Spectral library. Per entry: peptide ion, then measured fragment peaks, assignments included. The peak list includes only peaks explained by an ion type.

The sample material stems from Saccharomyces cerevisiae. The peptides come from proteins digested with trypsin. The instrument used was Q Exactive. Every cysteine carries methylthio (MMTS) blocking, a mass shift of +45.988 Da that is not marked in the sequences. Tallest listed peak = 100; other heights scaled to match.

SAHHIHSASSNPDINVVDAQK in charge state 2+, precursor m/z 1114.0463
	[296.1346, 29] <b3>
	[346.2077, 76] <y3>
	[405.1978, 21] <a4>
	[433.1941, 79] <b4>
	[461.2347, 63] <y4>
	[546.2751, 100] <b5>
	[560.3032, 16] <y5>
	[683.3375, 53] <b6>
	[770.3602, 21] <b7>
	[834.3934, 17] <b16(2+)>
	[834.8929, 23] <b16(2+)+i>
	[841.4092, 22] <b8>
	[1098.5853, 17] <y10>
	[1129.5088, 59] <b11>
	[1341.5798, 30] <b13>
	[1544.7455, 25] <y15>
	[1667.7704, 18] <b16>
	[1681.8134, 70] <y16>
	[1881.8690, 25] <b18>
Assignment confidence: 0.99

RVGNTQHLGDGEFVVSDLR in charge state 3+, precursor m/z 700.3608
	[158.0926, 4] <y1-NH3>
	[175.1180, 8] <y1>
	[251.1502, 4] <internal-HL>
	[271.1766, 4] <y2-NH3>
	[288.2020, 100] <y2>
	[397.2059, 49] <b7(2+)>
	[453.7506, 7] <b8(2+)>
	[482.2541, 7] <b9(2+)>
	[490.2566, 5] <y4>
	[528.2860, 11] <b5>
	[539.7674, 6] <b10(2+)>
	[568.2798, 7] <b11(2+)>
	[589.3246, 19] <y5>
	[632.8062, 16] <b12(2+)>
	[656.3452, 77] <b6>
	[688.3887, 21] <y6>
	[706.3367, 14] <b13(2+)>
	[793.4059, 34] <b7>
	[835.4700, 23] <y7>
	[906.4756, 5] <b8>
	[1021.5287, 30] <y9>
	[1136.5573, 13] <y10>
	[1193.5731, 70] <y11>
	[1306.6631, 23] <y12>
Assignment confidence: 0.99

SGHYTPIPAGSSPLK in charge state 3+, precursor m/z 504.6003
	[110.0711, 14] <H immonium>
	[129.1021, 100] <y1-H2O>
	[130.0860, 20] <y1-NH3>
	[136.0755, 29] <Y immonium>
	[147.1124, 35] <y1>
	[226.1175, 28] <internal-PAG>
	[260.1958, 3] <y2>
	[264.1082, 4] <b3-H2O>
	[282.1195, 13] <b3>
	[313.1407, 9] <b6-H2O(2+)>
	[322.1440, 19] <b6(2+)>
	[357.2499, 22] <y3>
	[378.7158, 28] <y8(2+)>
	[400.1848, 7] <internal-PAGSS>
	[444.2816, 4] <y4>
	[445.1830, 10] <b4>
	[518.2369, 3] <a5>
	[528.2174, 18] <b5-H2O>
	[546.2297, 27] <b5>
	[588.3358, 35] <y6>
	[625.2677, 7] <b6-H2O>
	[643.2850, 12] <b6>
	[659.3705, 34] <y7>
	[738.3533, 4] <b7-H2O>
	[756.4254, 65] <y8>
Assignment confidence: 0.99

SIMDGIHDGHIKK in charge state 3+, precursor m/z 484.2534
	[104.0529, 6] <M immonium>
	[110.0713, 8] <H immonium>
	[129.1020, 40] <y1-H2O>
	[130.0860, 7] <y1-NH3>
	[147.1122, 12] <y1>
	[173.1280, 100] <a2>
	[201.1227, 13] <b2>
	[242.1854, 2] <internal-IK>
	[247.0732, 3] <internal-MD>
	[253.0914, 2] <internal-HD>
	[257.1958, 2] <y2-H2O>
	[275.2072, 9] <y2>
	[304.0954, 11] <internal-MDG>
	[308.1704, 2] <internal-GIH>
	[310.1122, 2] <internal-HDG>
	[388.2895, 3] <y3>
	[417.7319, 6] <y7(2+)>
	[423.1989, 4] <internal-DGIH>
	[447.1696, 3] <internal-HDGH>
	[493.7764, 1] <y9-H2O(2+)>
	[502.7853, 8] <y9(2+)>
	[551.2878, 2] <y10-H2O(2+)>
	[560.2931, 5] <y10(2+)>
	[582.3710, 7] <y5>
	[616.8122, 5] <y11-H2O(2+)>
	[625.8171, 20] <y11(2+)>
	[697.3970, 8] <y6>
	[816.4376, 1] <y7-H2O>
	[834.4570, 14] <y7>
Assignment confidence: 0.99